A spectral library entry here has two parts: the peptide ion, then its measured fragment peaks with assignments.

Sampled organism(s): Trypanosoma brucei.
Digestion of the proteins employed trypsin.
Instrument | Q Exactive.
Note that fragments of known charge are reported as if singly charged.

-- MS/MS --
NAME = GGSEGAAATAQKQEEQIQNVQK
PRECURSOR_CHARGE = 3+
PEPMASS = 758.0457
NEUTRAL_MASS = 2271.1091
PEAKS
101.072; 0.344 immonium Q
102.056; 0.270 immonium E
110.072; 0.109
120.081; 0.150
129.066; 0.139 internal GA
129.103; 0.714 y1-H2O+
130.086; 0.108 y1-NH3+
136.076; 0.402
145.061; 0.072 internal GS
147.113; 0.383 y1+
157.061; 0.074
175.119; 0.908
184.072; 0.250 b3-H2O+
186.087; 0.119
199.073; 0.194 internal SE-H2O
200.103; 0.162 internal AQ
201.124; 0.165
202.082; 0.647 b3+
217.081; 0.076 internal SE
226.119; 0.105
227.067; 0.085
240.098; 0.106
240.133; 0.107
256.092; 0.085
257.159; 0.071 y2-H2O+
258.144; 0.290 y2-NH3+
260.089; 0.146
275.171; 0.305 y2+
299.062; 0.134
303.176; 0.123
313.115; 0.449 b4-H2O+
329.190; 0.121
349.151; 0.415
369.138; 0.164
431.238; 0.167
488.282; 0.128 y4+
512.211; 0.120 b7-H2O+
543.240; 0.110
559.289; 0.122
616.339; 0.173 y5+
686.368; 0.200 y11++
720.391; 0.111
722.350; 0.182
729.422; 0.152 y6+
735.823; 0.135
790.358; 0.081
836.434; 0.363 y14++
851.398; 0.143
857.473; 0.121 y7+
908.470; 0.187
922.438; 0.159
923.429; 0.084
926.923; 0.077
942.977; 0.089 y17++
962.997; 0.156 y18-NH3++
986.513; 0.108 y8+
1036.518; 0.100
1102.477; 0.170
1102.490; 0.281
1371.702; 0.083 y11+
1570.814; 0.170 y13+
1742.892; 0.937 y15+
1813.942; 1.000 y16+
1941.990; 0.950 y18+
How sure: firm

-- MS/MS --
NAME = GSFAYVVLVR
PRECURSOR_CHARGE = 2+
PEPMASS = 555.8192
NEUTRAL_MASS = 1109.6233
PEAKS
102.055; 0.031
110.072; 0.083
120.081; 0.981 immonium F
129.103; 0.066
136.076; 0.280 immonium Y
141.066; 0.065
147.113; 0.056
157.134; 0.047
158.092; 0.046 y1-NH3+
159.077; 0.034
159.092; 0.113
169.061; 0.058
175.119; 0.340 y1+
185.165; 0.115 internal VL-CO
186.088; 0.148
187.108; 0.046
191.118; 0.069 internal FA-CO
199.181; 0.032
207.112; 0.054 internal SF-CO
213.160; 0.065 internal VL
216.099; 0.027
219.113; 0.053 internal FA
221.128; 0.059
235.108; 0.070 internal SF
235.143; 0.045
242.212; 0.168
244.093; 0.058
246.124; 0.026
249.160; 0.027
251.103; 0.641
274.119; 0.432 b3-H2O+
274.187; 0.079 y2+
279.098; 0.364
292.130; 0.160 b3+
313.115; 0.037
325.188; 0.069
331.145; 0.065
335.172; 0.044 a4+
362.208; 0.036 internal YVV
363.167; 0.093 b4+
370.245; 0.058 y3-NH3+
382.176; 0.035 internal FAY
387.272; 0.173 y3+
392.183; 0.066
415.210; 0.064
451.270; 0.039
458.310; 0.090
486.341; 0.388 y4+
526.238; 0.041
585.409; 0.613 y5+
618.340; 0.469
656.357; 0.068
717.409; 0.700
748.473; 1.000 y6+
769.440; 0.105
818.388; 0.058
819.511; 0.580 y7+
830.494; 0.301
839.409; 0.084
868.510; 0.125
966.573; 0.047 y8+
967.578; 0.075
1054.612; 0.037
1108.600; 0.086
How sure: firm

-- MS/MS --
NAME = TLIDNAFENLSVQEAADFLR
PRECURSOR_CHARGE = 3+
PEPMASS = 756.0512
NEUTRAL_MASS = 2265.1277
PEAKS
101.072; 0.169 immonium Q
102.055; 0.078 immonium E
117.103; 0.027
120.081; 0.234 immonium F
136.076; 0.067
147.114; 0.024
159.092; 0.135
159.112; 0.089 internal SV-CO
175.119; 0.216 y1+
183.150; 0.026
187.108; 0.051 internal SV
187.144; 0.626 a2+
197.129; 0.044 b2-H2O+
200.139; 0.063 internal NL-CO
201.123; 0.050 internal LS
215.139; 0.581 b2+
228.135; 0.156 internal NL
229.119; 0.029 internal ID
230.077; 0.029 internal DN
240.098; 0.061 internal QE-H2O
241.082; 0.065
243.134; 0.051
244.093; 0.057 internal EN
244.165; 0.025
258.109; 0.141 internal QE
277.119; 0.075 internal FE
288.203; 0.066 y2+
297.120; 0.025
297.156; 0.068
301.115; 0.057 internal DNA
312.120; 0.041
329.145; 0.025 internal QEA
339.167; 0.026 internal ENL-H2O
357.177; 0.045 internal ENL
391.161; 0.060 internal FEN
435.272; 0.450 y3+
448.188; 0.028
480.247; 0.056
516.226; 0.045
540.265; 0.044 b5-NH3+
550.301; 0.273 y4+
611.310; 0.081 b6-NH3+
621.336; 0.398 y5+
627.276; 0.031
628.334; 0.131 b6+
635.351; 0.073
692.373; 0.764 y6+
706.386; 0.033
740.361; 0.031
758.371; 0.079 b7-NH3+
803.405; 0.057 y7-H2O+
804.352; 0.069
821.416; 0.830 y7+
904.438; 0.081 b8+
931.464; 0.374 y8-H2O+
932.449; 0.289 y8-NH3+
949.475; 1.000 y8+
986.459; 0.064
1000.459; 0.098
1018.485; 0.152 b9+
1048.549; 0.295 y9+
1050.545; 0.046
1131.559; 0.077
1135.578; 0.487 y10+
How sure: firm

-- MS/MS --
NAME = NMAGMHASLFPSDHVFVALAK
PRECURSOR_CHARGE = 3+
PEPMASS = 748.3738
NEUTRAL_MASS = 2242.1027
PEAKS
101.072; 0.118
102.056; 0.166
104.053; 0.109 immonium M
110.072; 0.533 immonium H
120.081; 0.943 immonium F
129.103; 0.508 y1-H2O+
130.087; 0.279 y1-NH3+
136.076; 0.468
143.119; 0.105 internal VA-CO
147.113; 0.343 y1+
159.077; 0.094 internal AS
159.092; 0.095
170.093; 0.287
171.113; 0.100 internal VA
171.150; 0.124
175.120; 0.272
187.072; 0.136
197.129; 0.091
200.139; 0.123 y2-H2O+
201.124; 0.121 y2-NH3+
215.140; 0.149
218.096; 0.224 a2+
218.150; 0.186 y2+
246.090; 0.211 b2+
249.160; 0.090
258.146; 0.077
290.145; 0.086
316.130; 0.117
317.129; 0.120 b3+
373.150; 0.312
402.271; 0.099 y4+
648.409; 0.259 y6+
665.857; 0.097 y12++
683.315; 0.081 internal PSDHVF
769.377; 0.078
791.411; 0.103
798.374; 0.221
798.865; 0.104
800.321; 0.080 b8+
815.383; 0.135
853.422; 0.145
862.417; 0.087
863.434; 0.132
871.427; 0.298
871.914; 0.224
884.538; 0.159 y8+
913.399; 0.138 b9+
917.425; 0.095
935.460; 0.199
956.965; 0.108
957.445; 0.154
967.471; 0.080
1000.501; 0.090
1034.514; 0.145
1060.474; 0.259 b10+
1183.651; 0.800 y11+
1217.575; 0.441
1468.644; 0.130
1493.717; 1.000
1654.797; 0.164
1677.844; 0.214
1841.841; 0.097 b17+
1998.014; 0.112 y19+
2696.302; 0.118
How sure: firm